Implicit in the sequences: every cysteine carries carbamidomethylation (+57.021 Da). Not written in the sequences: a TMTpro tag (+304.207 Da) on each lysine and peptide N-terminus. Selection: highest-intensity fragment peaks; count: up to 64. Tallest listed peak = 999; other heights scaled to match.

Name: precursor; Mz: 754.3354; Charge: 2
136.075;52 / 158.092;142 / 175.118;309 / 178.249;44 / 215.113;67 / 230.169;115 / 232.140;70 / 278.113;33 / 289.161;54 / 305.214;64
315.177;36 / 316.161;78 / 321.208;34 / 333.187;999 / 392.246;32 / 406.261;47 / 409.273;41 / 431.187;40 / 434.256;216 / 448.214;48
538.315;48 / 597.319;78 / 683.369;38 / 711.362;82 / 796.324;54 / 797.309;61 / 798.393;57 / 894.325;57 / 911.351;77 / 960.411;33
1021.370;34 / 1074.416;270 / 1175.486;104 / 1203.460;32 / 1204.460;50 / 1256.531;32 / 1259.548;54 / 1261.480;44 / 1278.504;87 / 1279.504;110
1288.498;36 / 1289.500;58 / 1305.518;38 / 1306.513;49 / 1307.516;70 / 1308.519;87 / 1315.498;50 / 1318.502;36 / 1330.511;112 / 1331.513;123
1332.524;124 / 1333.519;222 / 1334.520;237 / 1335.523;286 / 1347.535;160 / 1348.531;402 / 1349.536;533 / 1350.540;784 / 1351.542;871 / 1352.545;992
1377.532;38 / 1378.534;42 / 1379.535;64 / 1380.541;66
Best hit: none found
Precursor neutral mass: 1506.656 Da

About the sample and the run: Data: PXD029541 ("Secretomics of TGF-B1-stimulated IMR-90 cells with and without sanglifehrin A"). Sample origin: Homo sapiens. Conditioned medium (secretome) of IMR-90 fibroblasts; trypsin digestion, TMT labelling, pooling and fractionation; LC-MS/MS on an Orbitrap Fusion Lumos. Recorded for this sample: strain: IMR-90; material: lung fibroblast culture supernatant (secretome); method: TMT multiplexed, Orbitrap Fusion Lumos; extract: tryptic peptides. The protease used was trypsin.